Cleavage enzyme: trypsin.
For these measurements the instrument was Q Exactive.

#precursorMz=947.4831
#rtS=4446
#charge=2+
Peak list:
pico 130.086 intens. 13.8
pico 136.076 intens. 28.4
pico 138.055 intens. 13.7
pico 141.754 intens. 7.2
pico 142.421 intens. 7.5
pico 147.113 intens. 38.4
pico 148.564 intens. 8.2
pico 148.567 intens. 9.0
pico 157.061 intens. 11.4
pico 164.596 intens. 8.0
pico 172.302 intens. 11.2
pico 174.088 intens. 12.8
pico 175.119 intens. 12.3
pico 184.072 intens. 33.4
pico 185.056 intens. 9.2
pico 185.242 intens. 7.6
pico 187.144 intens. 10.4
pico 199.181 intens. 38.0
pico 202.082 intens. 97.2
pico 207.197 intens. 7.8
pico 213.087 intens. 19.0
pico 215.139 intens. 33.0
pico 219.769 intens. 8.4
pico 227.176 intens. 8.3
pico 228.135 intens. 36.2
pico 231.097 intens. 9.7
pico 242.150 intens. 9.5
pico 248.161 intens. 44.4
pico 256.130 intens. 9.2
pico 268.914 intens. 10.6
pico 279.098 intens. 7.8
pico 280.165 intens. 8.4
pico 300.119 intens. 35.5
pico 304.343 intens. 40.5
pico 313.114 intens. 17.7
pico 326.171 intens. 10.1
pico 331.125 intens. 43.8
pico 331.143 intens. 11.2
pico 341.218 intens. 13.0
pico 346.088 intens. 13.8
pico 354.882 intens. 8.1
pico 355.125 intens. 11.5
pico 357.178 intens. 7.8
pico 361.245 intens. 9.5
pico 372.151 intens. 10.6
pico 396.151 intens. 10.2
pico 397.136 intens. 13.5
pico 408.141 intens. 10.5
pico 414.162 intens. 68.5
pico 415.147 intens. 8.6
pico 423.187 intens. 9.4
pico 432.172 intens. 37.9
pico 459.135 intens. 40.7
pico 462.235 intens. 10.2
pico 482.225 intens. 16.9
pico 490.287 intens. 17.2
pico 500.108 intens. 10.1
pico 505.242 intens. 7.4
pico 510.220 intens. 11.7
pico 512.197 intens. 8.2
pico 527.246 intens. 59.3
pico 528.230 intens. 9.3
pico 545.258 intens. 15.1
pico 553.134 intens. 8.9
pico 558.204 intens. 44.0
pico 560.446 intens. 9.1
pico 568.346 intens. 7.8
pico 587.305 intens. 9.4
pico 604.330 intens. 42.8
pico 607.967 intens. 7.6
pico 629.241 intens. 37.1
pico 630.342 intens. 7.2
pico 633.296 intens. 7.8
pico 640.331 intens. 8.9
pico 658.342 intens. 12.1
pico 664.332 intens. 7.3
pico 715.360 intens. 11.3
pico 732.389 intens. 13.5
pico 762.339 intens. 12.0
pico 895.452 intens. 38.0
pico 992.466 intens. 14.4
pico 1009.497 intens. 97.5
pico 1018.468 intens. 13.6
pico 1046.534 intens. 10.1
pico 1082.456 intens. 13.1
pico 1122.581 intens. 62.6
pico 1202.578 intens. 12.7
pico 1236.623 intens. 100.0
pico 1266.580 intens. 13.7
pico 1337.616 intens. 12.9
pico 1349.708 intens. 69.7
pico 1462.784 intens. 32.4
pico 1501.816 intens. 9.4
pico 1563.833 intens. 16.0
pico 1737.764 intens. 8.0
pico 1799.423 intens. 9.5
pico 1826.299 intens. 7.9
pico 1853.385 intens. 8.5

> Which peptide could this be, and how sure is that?
NSETLLNINYQNELTK 0.99

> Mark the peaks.
y1-NH3 130.086, imm(Y) 136.076, y1 147.113, a2 174.088, b2-H2O 184.072, b2-NH3 185.056, int(TL-CO) 187.144, int(LL-CO) 199.181, b2 202.082, int(ET-H2O) 213.087, int(TL) 215.139, int(LL) 227.176, int(LN) 228.135, int(ET) 231.097, y2 248.161, b3-H2O 313.114, b3 331.125, int(LLN) 341.218, int(NEL) 357.178, y3 361.245, int(QNE) 372.151, b4-H2O 414.162, b4-NH3 415.147, b4 432.172, y4 490.287, int(NINY) 505.242, b5-H2O 527.246, b5-NH3 528.230, b5 545.258, y5-NH3 587.305, y5 604.330, a6 630.342, b6-H2O 640.331, b6 658.342, y6-NH3 715.360, y6 732.389, y7 895.452, y8-NH3 992.466, y8 1009.497, y9 1122.581, y10 1236.623, y11 1349.708, y12 1462.784, y13 1563.833

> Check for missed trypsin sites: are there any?
No site was missed.

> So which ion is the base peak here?
m/z 1236.623 is due to y10, that is, the last 10 residues (NINYQNELTK), charge 1+.